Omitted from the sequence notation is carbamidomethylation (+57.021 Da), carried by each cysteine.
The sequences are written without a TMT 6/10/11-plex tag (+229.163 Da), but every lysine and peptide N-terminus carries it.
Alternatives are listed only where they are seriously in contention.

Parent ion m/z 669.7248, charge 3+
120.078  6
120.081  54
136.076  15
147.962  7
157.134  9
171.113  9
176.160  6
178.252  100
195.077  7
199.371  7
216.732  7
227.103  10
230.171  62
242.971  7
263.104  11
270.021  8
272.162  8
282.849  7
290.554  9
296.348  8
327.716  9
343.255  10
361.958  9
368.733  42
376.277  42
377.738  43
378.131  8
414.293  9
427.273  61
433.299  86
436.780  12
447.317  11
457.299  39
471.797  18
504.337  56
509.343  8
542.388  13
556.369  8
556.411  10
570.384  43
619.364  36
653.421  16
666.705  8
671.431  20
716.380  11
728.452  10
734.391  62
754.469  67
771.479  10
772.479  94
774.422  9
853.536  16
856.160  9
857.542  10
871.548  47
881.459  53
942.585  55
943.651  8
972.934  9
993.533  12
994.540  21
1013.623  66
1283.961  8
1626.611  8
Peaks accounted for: 376.277 = y1, 433.299 = y2, 504.337 = y3, 619.364 = y4, 734.391 = y5, 881.459 = y6, 994.540 = y7, 343.255 = b1, 457.299 = b2, 570.384 = b3, 671.431 = b4, 772.479 = b5, 871.548 = b6, 942.585 = b7, 1013.623 = b8, 716.380 = y5-H2O, 653.421 = b4-H2O, 754.469 = b5-H2O, 853.536 = b6-H2O, 542.388 = a3, 171.113 = int. VA, 263.104 = int. FD, 272.162 = int. TVA, 378.131 = int. FDD, 120.081 = Imm-F, 230.171 = whole tag
Best hit: LNITTVAALFDDAGK
Certainty: 99%
Mods: only the fixed ones | Chemical formula: C85[13C]8H153N19[15N]2O27 | Calculated mass: 2006.1454 Da | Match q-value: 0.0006 | From protein: Peptidoglycan-binding LysM (Dhaf_2242, B8FSR2) | Residues: 164-178

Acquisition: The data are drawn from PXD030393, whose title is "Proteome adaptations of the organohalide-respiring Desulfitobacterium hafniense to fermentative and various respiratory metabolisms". Sample source (organism): Desulfitobacterium hafniense DCB-2. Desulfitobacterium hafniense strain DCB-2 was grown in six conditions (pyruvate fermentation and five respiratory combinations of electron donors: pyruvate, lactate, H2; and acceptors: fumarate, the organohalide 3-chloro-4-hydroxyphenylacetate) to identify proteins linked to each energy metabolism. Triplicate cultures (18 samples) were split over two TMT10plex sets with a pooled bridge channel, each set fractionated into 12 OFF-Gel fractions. Experimental condition: strain: DCB-2; material: cells; extract: OFF-Gel peptide fraction; fraction: 01. Proteolysis: trypsin. These are HCD spectra acquired on Orbitrap Fusion Lumos.